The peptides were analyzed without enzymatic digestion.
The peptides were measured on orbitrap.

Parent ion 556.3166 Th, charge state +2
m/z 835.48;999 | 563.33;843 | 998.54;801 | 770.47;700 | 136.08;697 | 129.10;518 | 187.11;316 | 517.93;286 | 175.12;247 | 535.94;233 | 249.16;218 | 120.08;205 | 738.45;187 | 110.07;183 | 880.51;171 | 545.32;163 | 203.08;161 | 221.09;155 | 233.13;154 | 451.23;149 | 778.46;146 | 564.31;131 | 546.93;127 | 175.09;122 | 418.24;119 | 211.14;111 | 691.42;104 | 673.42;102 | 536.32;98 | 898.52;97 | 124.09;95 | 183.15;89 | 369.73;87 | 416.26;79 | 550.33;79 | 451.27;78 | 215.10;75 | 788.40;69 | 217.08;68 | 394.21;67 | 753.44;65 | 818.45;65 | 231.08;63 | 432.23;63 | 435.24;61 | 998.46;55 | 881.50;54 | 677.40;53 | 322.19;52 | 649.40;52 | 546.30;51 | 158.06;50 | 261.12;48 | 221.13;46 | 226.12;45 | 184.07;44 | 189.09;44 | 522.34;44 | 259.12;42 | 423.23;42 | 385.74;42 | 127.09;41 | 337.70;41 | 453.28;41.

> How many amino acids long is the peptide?
Residues: 9.

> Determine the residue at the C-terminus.
That is arginine (R).

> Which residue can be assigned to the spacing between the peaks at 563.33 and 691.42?
The step is 128.09; lysine (K) has residue mass 128.09 and matches it.

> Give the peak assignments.
835.48  y(7)
563.33  y(4)
998.54  y(8)
136.08  imm Y
175.12  y(1)
249.16  a(2)
120.08  imm F
221.09  int. YG
778.46  y(6)
418.24  y(7)(2+)
691.42  y(5)
416.26  y(3)
818.45  y(7)-NH3
546.30  y(4)-NH3
337.70  y(5)-NH3(2+)

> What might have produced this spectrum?
IYGSKFQLR [0.99]
Likely interfering peptide: DVQPKLWAR, charge 2, m/z 556.81; its peaks: b(2) 215.10, y(3) 432.23, y(4) 545.32, y(5) 673.42, y(6) 770.47, y(7) 898.52